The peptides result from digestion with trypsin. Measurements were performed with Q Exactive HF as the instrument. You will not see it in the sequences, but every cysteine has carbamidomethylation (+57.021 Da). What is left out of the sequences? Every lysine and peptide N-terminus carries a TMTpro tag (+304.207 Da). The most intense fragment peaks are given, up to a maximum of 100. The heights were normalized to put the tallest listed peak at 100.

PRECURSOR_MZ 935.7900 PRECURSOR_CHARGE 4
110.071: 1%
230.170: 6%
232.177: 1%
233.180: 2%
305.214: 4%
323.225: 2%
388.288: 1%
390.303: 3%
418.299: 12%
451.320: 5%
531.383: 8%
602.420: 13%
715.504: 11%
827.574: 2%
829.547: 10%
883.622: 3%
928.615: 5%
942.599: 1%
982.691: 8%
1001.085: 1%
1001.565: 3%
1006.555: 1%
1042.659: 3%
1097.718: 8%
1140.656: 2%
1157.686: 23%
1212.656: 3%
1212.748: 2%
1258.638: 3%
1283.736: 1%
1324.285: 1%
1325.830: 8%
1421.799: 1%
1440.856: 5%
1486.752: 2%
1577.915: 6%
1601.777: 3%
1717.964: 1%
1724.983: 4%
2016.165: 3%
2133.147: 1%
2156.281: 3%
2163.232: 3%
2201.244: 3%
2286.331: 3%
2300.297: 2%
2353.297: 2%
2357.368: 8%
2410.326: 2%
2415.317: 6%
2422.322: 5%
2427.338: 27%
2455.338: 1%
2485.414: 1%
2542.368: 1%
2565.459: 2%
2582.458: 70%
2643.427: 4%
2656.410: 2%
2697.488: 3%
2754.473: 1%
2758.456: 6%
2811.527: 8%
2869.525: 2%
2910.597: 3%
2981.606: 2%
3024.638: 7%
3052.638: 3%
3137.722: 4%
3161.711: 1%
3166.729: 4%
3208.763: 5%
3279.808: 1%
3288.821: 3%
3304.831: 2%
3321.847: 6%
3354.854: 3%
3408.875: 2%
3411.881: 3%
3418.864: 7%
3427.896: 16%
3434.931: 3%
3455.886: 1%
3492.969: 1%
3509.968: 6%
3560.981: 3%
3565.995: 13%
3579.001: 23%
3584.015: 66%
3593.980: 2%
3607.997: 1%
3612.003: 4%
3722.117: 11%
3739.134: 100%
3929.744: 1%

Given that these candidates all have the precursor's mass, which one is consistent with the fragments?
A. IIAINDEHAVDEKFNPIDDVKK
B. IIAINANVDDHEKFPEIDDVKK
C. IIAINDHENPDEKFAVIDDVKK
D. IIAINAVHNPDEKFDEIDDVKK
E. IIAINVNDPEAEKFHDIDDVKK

The peptide is IIAINVNDPEAEKFHDIDDVKK (E). Matches among the b and y ions: 14 for A, 14 for B, 15 for C, 14 for D and 25 for E.

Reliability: 99%
Peak identities: 110.071: immonium H | 305.214: intact tag | 390.303: a1+ | 418.299: b1+ | 451.320: y1+ | 531.383: b2+ | 602.420: b3+ | 715.504: b4+ | 829.547: b5+ | 883.622: y2+ | 928.615: b6+ | 982.691: y3+ | 1006.555: int(PEAEKF) | 1042.659: b7+ | 1097.718: y4+ | 1140.656: b8-NH3+ | 1157.686: b8+ | 1212.748: y5+ | 1325.830: y6+ | 1440.856: y7+ | 1577.915: y8+ | 1724.983: y9+ | 2016.165: b13+ | 2163.232: b14+ | 2286.331: y11+ | 2300.297: b15+ | 2357.368: y12+ | 2415.317: b16+ | 2565.459: y14-H2O+ | 2643.427: b18+ | 2758.456: b19+ | 3304.831: y21-H2O+